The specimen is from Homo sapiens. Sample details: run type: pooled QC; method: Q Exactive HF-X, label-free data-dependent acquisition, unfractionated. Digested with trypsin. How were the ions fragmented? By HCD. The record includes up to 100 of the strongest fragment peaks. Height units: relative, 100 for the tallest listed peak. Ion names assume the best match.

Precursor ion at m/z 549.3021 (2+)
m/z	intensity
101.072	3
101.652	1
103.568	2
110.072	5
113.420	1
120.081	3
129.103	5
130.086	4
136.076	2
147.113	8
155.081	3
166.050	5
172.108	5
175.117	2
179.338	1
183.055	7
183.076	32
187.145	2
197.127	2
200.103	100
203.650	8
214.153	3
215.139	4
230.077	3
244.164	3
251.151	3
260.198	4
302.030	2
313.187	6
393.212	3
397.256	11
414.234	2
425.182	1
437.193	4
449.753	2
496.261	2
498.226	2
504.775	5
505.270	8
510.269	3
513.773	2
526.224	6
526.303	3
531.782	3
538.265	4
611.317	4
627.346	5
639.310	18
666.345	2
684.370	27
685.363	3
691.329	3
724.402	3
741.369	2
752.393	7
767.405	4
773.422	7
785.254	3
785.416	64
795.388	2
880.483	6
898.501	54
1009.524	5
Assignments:
101.072 imm. Q
110.072 imm. H
129.103 y1-H2O+
130.086 y1-NH3+
147.113 y1+
172.108 a2+
183.076 b2-NH3+
187.145 internal-IT-CO
197.127 internal-IT-H2O
200.103 b2+
215.139 internal-IT
251.151 internal-HL
260.198 y2+
313.187 b3+
393.212 y7++
397.256 y3+
414.234 b4+
425.182 internal-GTEH
449.753 y8++
504.775 y9-H2O++
505.270 y9-NH3++
526.303 y4+
627.346 y5+
684.370 y6+
767.405 y7-H2O+
785.416 y7+
880.483 y8-H2O+
898.501 y8+
1009.524 y9-NH3+
Best hit: AQITGTEHLK, 99%
Modifications: none
Theoretical neutral mass: 1096.5877 Da
Intensity explained: 75%
Cleavages seen: 8 of 9
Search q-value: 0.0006
Neutral mass: 1096.590 Da
Peptide ends: one end was not made by the enzyme
Stretches of unproven order: A1-Q2